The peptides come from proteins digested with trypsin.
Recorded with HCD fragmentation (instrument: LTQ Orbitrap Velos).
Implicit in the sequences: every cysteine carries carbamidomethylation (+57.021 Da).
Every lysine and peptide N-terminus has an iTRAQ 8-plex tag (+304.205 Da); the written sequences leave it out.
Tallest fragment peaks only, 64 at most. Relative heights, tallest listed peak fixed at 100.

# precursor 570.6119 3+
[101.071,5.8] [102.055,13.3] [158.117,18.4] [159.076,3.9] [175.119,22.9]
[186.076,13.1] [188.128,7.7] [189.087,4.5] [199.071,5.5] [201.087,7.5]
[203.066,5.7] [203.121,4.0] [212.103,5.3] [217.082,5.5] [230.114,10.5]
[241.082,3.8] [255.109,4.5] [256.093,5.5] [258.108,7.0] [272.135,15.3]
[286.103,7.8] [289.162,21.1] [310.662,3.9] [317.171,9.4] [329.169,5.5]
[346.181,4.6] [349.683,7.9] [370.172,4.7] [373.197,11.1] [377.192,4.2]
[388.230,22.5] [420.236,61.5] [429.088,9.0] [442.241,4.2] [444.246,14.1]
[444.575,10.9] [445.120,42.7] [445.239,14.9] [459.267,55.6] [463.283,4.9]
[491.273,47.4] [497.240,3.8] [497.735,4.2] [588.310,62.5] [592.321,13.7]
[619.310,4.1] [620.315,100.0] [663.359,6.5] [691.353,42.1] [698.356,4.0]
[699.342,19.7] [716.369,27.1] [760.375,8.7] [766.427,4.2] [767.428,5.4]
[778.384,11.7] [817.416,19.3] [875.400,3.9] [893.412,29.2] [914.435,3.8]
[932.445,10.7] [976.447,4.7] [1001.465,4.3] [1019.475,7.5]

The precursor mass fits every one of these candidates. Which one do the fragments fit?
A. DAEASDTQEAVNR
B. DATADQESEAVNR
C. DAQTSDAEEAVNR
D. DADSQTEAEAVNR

DAEASDTQEAVNR, choice A. In terms of matched b and y ions, the counts are 15 for A, 11 for B, 7 for C and 8 for D.

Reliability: 0.99
Peak annotations: 101.07 imm Q, 102.06 imm E, 159.08 int. AS, 175.12 y1+, 189.09 int. DT-CO, 199.07 int. DT-H2O, 201.09 int. AE, 203.07 int. SD, 212.10 int. TQ-H2O, 217.08 int. DT, 230.11 int. TQ, 258.11 int. QE, 272.14 y2-NH3+, 289.16 y2+, 349.68 y6-H2O++, 388.23 y3+, 420.24 b1+, 442.24 y4-NH3+, 459.27 y4+, 463.28 a2+, 491.27 b2+, 588.31 y5+, 592.32 a3+, 620.32 b3+, 663.36 a4+, 691.35 b4+, 698.36 y6-H2O+, 699.34 y6-NH3+, 716.37 y6+, 760.38 b5-H2O+, 778.38 b5+, 817.42 y7+, 875.40 b6-H2O+, 893.41 b6+, 914.44 y8-H2O+, 932.45 y8+, 976.45 b7-H2O+, 1001.47 y9-H2O+, 1019.48 y9+